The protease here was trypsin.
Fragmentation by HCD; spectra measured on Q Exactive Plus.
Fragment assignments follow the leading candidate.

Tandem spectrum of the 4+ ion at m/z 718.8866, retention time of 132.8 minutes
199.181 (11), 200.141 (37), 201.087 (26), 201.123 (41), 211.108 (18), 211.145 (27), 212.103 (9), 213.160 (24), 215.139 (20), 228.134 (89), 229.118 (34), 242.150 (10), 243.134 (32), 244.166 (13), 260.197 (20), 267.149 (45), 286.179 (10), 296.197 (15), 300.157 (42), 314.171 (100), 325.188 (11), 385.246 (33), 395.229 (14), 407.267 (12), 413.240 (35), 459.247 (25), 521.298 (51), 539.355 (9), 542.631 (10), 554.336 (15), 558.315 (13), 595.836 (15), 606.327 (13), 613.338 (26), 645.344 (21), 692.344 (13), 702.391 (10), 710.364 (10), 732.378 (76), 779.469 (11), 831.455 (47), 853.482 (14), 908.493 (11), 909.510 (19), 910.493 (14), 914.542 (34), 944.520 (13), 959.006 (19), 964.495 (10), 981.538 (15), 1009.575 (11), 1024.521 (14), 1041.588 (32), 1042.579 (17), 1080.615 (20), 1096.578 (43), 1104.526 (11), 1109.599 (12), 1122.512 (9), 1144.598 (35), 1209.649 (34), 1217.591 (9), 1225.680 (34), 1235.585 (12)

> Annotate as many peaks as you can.
b3+ (314.171), y6+ (732.378), y9++ (521.298), y7+ (831.455), internal-AEV (300.157), b4+ (413.240), y11+ (1225.680), a4+ (385.246), y9+ (1041.588), y11++ (613.338), y3+ (459.247), y5+ (645.344), y17++ (959.006), b4-H2O+ (395.229), y18++ (1024.521), y8+ (944.520), y4+ (558.315), a3+ (286.179)

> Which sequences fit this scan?
LAEVLEAVMPHLDQTPSPLVSSVFHR
Confidence in the match: 99%